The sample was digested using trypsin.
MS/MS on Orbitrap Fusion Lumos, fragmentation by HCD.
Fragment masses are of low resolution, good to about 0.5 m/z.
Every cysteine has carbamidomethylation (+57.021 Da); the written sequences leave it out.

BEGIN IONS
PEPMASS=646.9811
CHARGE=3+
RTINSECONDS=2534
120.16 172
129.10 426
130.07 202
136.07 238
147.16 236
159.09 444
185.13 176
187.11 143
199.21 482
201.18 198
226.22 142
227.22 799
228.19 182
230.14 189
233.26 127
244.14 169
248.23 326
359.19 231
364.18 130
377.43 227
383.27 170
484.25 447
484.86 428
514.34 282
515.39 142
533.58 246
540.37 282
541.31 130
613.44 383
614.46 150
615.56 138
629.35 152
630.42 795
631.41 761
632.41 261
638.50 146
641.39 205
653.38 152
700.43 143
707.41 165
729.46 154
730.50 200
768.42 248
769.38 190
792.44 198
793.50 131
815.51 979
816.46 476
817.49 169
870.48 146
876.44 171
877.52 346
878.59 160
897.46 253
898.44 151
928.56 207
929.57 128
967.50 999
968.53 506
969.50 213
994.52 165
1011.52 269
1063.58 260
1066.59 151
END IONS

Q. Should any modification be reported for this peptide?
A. Negative.

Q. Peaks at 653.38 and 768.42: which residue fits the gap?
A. They sit 115.04 apart, and that matches aspartate (D) (residue mass 115.03).

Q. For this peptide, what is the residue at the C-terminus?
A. Lysine, i.e. K.

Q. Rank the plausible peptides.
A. LRDEVSDLNEDLYETK
P(correct): 0.99

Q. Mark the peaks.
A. 129.10 y1-H2O | 136.07 Imm-Y | 147.16 y1 | 248.23 y2 | 514.34 b4 | 540.37 y4 | 541.31 y4 M+1 | 613.44 b5 | 614.46 b5 M+1 | 641.39 parent-H2O^3+ | 653.38 y5 | 700.43 b6 or b12^2+ | 768.42 y6 | 815.51 b7 | 816.46 b7 M+1 | 897.46 y7 | 898.44 y7 M+1 | 928.56 b8 | 929.57 b8 M+1 | 994.52 y8-NH3 | 1011.52 y8

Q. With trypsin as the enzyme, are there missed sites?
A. Cleavage did not occur after R2; the total is 1.

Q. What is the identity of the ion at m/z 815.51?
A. m/z 815.51 is assigned as b7, that is, the first 7 residues (LRDEVSD), charge 1+.

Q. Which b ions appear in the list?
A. b4, b5, b7 and b8.